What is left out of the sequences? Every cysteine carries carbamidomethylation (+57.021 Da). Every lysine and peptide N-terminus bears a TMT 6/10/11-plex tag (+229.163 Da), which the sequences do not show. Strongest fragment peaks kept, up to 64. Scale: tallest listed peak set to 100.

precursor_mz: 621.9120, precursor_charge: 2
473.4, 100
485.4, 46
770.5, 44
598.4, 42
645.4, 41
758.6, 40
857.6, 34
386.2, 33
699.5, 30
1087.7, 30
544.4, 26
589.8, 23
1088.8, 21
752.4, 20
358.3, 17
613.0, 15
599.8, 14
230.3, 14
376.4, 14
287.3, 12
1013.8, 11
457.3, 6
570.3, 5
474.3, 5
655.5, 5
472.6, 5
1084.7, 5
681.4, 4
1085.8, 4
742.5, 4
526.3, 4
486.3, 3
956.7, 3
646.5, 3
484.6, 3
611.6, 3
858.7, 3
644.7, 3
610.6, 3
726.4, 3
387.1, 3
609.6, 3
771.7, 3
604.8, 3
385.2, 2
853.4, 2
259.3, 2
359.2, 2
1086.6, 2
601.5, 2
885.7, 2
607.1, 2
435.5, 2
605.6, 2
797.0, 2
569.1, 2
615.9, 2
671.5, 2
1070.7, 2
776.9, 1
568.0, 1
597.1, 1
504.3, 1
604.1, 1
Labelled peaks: y1 376.4; y2 473.4; y3 544.4; y4 645.4; y5 758.6; y6 857.6; y7 956.7; b1 287.3; b2 386.2; b3 485.4; b4 598.4; b5 699.5; b6 770.5; b5-18 681.4; b6-18 752.4; a1 259.3; a3 457.3; a6 742.5; a2 or y1-18 358.3; precursor-18(2+) 613.0; b2 13C 387.1; y2 13C 474.3; b3 13C 486.3; y4 13C 646.5; y6 13C 858.7
Match: GVVITAPK
Certainty: 0.99
Runners-up: n/a
Calculated mass: 1241.8113 Da; Share of listed intensity explained: 74%; Bond coverage: 7 of 7; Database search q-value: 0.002; From protein: Splicing factor 3B subunit 4 (PAPYR_4059, A0ABQ8UNE3); Position in protein: 122-129; Taxon: Paratrimastix pyriformis; Order not shown by the fragments: none

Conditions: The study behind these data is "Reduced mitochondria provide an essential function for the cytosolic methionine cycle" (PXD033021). The sample was taken from Paratrimastix pyriformis. Sample details: material: cells; tmt channels: differential centrifugation subcellular fractions (LOPIT). Proteolysis was carried out with trypsin. Mass spectrometer: Orbitrap Fusion. Fragmentation method: CID. MS2 resolution: low (0.5 m/z tolerance).